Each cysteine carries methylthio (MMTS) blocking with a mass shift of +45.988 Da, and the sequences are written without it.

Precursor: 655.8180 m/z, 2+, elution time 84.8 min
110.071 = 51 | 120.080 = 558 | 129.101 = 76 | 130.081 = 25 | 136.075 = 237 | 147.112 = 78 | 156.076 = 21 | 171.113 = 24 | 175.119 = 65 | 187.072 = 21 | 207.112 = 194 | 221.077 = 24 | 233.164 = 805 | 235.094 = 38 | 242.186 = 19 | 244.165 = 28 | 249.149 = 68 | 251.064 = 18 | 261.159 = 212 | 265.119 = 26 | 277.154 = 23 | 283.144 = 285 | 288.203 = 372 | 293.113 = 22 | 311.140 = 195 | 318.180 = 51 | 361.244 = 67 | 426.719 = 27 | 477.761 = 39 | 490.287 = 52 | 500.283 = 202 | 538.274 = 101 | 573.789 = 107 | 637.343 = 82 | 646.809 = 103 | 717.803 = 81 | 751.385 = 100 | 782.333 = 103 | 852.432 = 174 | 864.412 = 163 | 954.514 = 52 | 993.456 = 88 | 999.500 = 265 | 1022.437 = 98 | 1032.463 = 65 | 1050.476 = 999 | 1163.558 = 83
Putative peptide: FLGEENMETIK
Confidence: 99%
Runners-up: none close
Modifications: none; Precursor mass error: -0.7 ppm; Share of listed intensity explained: 53%; Bond coverage: 7 of 10; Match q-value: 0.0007; Organism: Heligmosomoides polygyrus; Order taken from the database: E5-M7, T9-I10
Fragment assignments:
F immonium	120.080
y1-H2O	129.101
y1	147.112
internal LG	171.113
internal GE	187.072
a2	233.164
y2-H2O	242.186
b2	261.159
b3	318.180
y3	361.244
y4	490.287
precursor-H2O²⁺	646.809
y7	864.412
y8	993.456
y9-H2O	1032.463
y9	1050.476
y10	1163.558

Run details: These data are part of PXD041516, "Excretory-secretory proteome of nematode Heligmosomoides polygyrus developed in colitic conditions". The sample was sourced from Heligmosomoides polygyrus bakeri. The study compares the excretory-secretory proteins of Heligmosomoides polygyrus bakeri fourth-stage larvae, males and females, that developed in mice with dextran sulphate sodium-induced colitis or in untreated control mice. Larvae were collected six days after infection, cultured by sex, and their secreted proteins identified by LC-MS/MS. Digestion of the proteins employed trypsin. Spectra were acquired on LTQ Orbitrap Elite.